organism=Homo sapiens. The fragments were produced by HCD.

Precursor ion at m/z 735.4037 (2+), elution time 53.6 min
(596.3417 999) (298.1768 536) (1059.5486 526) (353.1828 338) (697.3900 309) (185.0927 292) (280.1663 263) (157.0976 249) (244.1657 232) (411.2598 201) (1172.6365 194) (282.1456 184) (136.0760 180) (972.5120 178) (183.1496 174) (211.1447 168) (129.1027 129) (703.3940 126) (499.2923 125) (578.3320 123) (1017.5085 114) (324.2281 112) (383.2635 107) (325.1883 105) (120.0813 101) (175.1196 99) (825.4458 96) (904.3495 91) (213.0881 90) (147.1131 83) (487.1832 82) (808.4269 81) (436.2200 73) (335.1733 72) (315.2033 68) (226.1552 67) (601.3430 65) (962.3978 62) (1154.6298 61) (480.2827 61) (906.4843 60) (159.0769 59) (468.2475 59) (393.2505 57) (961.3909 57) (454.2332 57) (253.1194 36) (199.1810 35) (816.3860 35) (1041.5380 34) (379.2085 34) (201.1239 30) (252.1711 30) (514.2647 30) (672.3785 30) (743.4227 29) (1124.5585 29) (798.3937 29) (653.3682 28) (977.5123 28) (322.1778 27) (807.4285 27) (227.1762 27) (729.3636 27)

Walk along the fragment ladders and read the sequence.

In neutral form, the 2+ precursor at m/z 735.4037 has a mass of 1468.793 Da.

y ions read from the C-terminal end; the starting point is water plus a proton (19.018):
y1 147.1131: +128.0953 = K
y2 244.1657: +97.0526 = P
y3 315.2033: +71.0376 = A
y5 499.2923: +184.0890 = tentatively P + S, order unknown
y6 596.3417: +97.0494 = P
y7 697.3900: +101.0483 = T
y8 825.4458: +128.0558 = Q
y9 972.5120: +147.0662 = F
y10 1059.5486: +87.0366 = S
y11 1172.6365: +113.0879 = L/I
Subtract the last y ion from the whole peptide (MH+): 297.16 = a gap of unknown composition

b ions read from the N-terminal end; the starting point is a proton (1.007):
b2 185.0927: +184.0854 = tentatively P + S, order unknown
b3 298.1768: +113.0841 = L/I
b4 411.2598: +113.0830 = L/I

So far the sequence reads [184.0854]LLSFQTP[184.0890]APK, with masses in place of the unread parts. Read L as L or I.

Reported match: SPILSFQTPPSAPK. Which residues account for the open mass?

SP accounts for the 184.0854 gap (calc. 184.085).
PS accounts for the 184.0890 gap (calc. 184.085).
Its calculated mass is 1468.793 Da, and the precursor gives 1468.793.

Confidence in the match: secure, 99%
Ion assignments: 596.3417 is y6, 298.1768 is b3, 1059.5486 is y10, 353.1828 is internal-PPSA, 697.3900 is y7, 185.0927 is b2, 280.1663 is b3-H2O, 157.0976 is a2, 244.1657 is y2, 411.2598 is b4, 1172.6365 is y11, 282.1456 is internal-PPS, 972.5120 is y9, 183.1496 is internal-PI-CO, 211.1447 is internal-PI, 129.1027 is y1-H2O, 499.2923 is y5, 578.3320 is y6-H2O, 324.2281 is internal-PIL, 383.2635 is a4, 120.0813 is imm(F), 825.4458 is y8, 147.1131 is y1, 808.4269 is y8-NH3, 315.2033 is y3, 226.1552 is y2-H2O, 1154.6298 is y11-H2O, 480.2827 is b5-H2O, 159.0769 is internal-SA, 393.2505 is b4-H2O, 199.1810 is internal-IL-CO, 1041.5380 is y10-H2O, 201.1239 is internal-LS, 227.1762 is internal-IL